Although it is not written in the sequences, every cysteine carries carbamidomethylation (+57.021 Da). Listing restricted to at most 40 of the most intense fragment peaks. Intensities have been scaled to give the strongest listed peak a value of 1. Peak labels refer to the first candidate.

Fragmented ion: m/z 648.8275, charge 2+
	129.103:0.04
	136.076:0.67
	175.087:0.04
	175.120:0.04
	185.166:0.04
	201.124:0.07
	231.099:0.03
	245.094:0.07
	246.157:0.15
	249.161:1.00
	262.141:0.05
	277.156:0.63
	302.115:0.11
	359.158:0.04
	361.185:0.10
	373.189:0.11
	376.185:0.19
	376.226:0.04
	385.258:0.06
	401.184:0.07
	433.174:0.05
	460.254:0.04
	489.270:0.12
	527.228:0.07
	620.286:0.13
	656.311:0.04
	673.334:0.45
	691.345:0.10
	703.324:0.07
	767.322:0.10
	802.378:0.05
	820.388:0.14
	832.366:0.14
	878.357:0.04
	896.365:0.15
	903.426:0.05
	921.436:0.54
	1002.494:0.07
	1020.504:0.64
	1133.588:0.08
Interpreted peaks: y2 at 262.141; y3 at 376.185; y4 at 489.270; y5 at 691.345; y6 at 820.388; y7 at 921.436; y8 at 1020.504; y9 at 1133.588; b2 at 277.156; b3 at 376.226; y1-H2O at 129.103; y3-NH3 at 359.158; y5-H2O at 673.334; y6-H2O at 802.378; y7-H2O at 903.426; y8-H2O at 1002.494; a2 at 249.161; internal-VT at 201.124; internal-TE at 231.099; internal-TEW(ox) at 433.174; immonium Y at 136.076
Best match: YLVTEW(ox)LNDK (confidence 90%)
Modifications: oxidation on W6
Elemental formula: C60H89N13O19
Theoretical neutral mass: 1295.6398 Da
Error: +0.5 ppm
From protein: Histone-lysine N-methyltransferase SETD5 (SETD5, Q9C0A6)
Position in protein: 702-711
Measured neutral mass: 1295.640 Da

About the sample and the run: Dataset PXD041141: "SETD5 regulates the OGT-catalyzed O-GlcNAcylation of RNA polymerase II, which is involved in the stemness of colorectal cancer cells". Taxon: Homo sapiens. Anti-FLAG immunoprecipitation of SETD5, SDS-PAGE band excision, in-gel tryptic digestion; nanoLC C18 on an Orbitrap Fusion Lumos with HCD and oxonium-ion-triggered EThcD, data-dependent acquisition. Sample details: strain: HEK293T; material: cells, anti-FLAG immunoprecipitate (SETD5 gel band); genotype: Flag-SETD5 and OGT overexpression; treatment: Thiamet-G (OGA inhibitor); extract: anti-FLAG immunoprecipitation, in-gel tryptic digest. Digest: trypsin. The mass spectrometer used was Orbitrap Fusion Lumos, with HCD as the fragmentation method.